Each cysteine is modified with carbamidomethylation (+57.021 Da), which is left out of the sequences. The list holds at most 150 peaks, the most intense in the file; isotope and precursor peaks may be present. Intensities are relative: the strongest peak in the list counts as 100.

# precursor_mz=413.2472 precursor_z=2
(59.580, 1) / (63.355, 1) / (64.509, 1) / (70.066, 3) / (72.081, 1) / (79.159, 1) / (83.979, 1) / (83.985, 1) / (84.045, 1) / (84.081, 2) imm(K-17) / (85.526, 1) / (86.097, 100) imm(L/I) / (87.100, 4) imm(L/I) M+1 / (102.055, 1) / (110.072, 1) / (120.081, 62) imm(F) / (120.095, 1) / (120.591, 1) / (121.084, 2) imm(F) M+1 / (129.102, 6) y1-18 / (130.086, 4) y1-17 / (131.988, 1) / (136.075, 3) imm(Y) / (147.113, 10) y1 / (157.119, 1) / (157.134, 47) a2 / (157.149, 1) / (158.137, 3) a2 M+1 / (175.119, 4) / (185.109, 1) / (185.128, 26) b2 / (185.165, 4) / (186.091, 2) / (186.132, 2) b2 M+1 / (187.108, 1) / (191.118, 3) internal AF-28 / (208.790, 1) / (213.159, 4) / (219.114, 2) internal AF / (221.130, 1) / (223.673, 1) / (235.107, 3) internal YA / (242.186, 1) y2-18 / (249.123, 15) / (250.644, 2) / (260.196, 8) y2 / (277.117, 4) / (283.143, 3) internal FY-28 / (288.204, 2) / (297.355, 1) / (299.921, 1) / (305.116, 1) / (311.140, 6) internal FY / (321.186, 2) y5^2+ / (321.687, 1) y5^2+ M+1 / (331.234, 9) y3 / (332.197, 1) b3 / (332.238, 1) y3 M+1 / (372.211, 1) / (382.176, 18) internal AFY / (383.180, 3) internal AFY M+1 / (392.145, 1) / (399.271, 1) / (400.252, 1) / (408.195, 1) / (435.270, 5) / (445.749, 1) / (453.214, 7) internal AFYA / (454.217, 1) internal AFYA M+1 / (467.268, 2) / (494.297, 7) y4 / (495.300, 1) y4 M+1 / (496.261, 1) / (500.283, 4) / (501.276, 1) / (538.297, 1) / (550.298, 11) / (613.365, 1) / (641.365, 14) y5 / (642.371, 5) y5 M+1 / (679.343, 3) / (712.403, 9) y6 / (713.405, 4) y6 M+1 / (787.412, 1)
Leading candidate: LAFYAIK, very high, 99%
Monoisotopic mass: 824.4796 Da | Mass error: +0.3 ppm | Share of listed intensity explained: 82% | Bonds covered: 6 of 6 | Order taken from the database: none

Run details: Organism: Psylliodes chrysocephalus. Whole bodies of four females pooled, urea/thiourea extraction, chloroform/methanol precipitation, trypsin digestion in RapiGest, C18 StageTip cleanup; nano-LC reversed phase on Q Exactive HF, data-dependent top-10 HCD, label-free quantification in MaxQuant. Sample conditions: material: whole body, adult females (pool of 4). Digested with trypsin. Fragmentation: HCD.